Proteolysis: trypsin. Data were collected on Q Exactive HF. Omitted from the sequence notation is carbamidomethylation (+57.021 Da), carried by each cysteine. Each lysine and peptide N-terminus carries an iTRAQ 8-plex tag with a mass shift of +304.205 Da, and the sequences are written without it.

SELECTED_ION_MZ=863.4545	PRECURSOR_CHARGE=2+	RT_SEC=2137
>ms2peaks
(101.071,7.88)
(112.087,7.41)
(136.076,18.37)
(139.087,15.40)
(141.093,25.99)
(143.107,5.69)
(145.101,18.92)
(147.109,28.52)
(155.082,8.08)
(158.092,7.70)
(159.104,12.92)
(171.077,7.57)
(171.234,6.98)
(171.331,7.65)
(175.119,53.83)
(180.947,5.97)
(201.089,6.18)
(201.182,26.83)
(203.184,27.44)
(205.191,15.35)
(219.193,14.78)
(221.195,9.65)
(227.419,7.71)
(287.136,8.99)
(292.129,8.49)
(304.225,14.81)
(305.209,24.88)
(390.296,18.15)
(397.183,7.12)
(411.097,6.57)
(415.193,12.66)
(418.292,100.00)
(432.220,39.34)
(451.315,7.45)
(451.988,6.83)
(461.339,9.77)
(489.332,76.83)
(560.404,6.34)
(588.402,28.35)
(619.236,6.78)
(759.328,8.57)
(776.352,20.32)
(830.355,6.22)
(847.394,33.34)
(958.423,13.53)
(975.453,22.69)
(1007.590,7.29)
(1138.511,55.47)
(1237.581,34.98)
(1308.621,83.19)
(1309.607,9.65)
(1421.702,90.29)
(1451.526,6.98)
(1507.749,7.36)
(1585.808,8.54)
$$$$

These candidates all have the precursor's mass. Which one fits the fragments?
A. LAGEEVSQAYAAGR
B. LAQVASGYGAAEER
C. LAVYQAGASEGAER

C, which is LAVYQAGASEGAER. Matched b and y ion counts: 5 for A, 5 for B and 12 for C.

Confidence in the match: almost certain, 99%
Fragment annotation: 175.12 is y1, 432.22 is y4, 776.35 is y8, 847.39 is y9, 975.45 is y10, 1138.51 is y11, 1237.58 is y12, 1308.62 is y13, 418.29 is b1, 489.33 is b2, 588.40 is b3, 1007.59 is b7, 158.09 is y1-NH3, 287.14 is y2-NH3, 415.19 is y4-NH3, 759.33 is y8-NH3, 830.36 is y9-NH3, 958.42 is y10-NH3, 390.30 is a1, 461.34 is a2, 560.40 is a3, 201.09 is int AE, 292.13 is int YQ, 101.07 is imm. Q, 112.09 is imm. R-NH3, 136.08 is imm. Y